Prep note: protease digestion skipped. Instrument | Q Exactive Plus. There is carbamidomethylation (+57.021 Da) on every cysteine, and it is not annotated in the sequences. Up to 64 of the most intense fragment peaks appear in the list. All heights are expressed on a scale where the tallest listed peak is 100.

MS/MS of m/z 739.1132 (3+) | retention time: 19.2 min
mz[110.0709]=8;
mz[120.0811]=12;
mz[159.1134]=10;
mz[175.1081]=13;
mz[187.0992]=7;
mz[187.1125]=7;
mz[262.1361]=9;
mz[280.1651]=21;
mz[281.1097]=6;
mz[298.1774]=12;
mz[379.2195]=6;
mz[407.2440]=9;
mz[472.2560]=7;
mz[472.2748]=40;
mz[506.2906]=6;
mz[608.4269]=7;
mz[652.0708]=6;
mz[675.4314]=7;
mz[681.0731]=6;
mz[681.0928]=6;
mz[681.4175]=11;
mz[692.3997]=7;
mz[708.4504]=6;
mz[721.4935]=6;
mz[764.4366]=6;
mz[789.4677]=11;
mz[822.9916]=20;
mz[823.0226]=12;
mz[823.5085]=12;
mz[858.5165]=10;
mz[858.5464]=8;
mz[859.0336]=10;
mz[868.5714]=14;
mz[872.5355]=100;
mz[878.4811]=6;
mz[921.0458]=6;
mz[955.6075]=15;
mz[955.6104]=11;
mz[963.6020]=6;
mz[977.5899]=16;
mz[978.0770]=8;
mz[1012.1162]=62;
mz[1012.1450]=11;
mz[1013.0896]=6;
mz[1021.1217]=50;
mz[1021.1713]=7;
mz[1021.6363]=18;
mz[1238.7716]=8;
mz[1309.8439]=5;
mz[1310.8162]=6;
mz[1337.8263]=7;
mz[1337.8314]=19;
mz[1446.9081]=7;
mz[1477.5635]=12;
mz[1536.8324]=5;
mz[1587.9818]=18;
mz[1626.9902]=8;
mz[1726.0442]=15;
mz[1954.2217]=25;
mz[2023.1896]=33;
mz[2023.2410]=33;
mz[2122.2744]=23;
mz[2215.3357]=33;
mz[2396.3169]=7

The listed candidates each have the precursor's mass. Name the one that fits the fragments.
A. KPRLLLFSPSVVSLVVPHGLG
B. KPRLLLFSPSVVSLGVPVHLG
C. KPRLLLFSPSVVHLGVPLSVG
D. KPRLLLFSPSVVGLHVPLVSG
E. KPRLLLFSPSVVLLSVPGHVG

The answer is C. Totals of matched b and y ions: 6 for A, 6 for B, 15 for C, 12 for D and 8 for E.

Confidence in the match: 0.99
Identified fragments: 110.0709 H immonium | 120.0811 F immonium | 175.1081 y2 | 262.1361 y3 | 280.1651 int(PLS-H2O) | 298.1774 int(PLS) | 472.2748 y5 | 608.4269 b5 | 822.9916 b15(2+) | 868.5714 b7 | 872.5355 b16(2+) | 921.0458 b17(2+) | 955.6075 b8 | 977.5899 y10 | 1012.1162 b19-H2O(2+) | 1021.1217 b19(2+) | 1238.7716 b11 | 1309.8439 a12 | 1337.8314 b12 | 1587.9818 b14 | 1626.9902 b15-H2O | 1726.0442 b16-H2O | 1954.2217 b18 | 2023.2410 b19-H2O | 2122.2744 b20-H2O | 2215.3357 precursor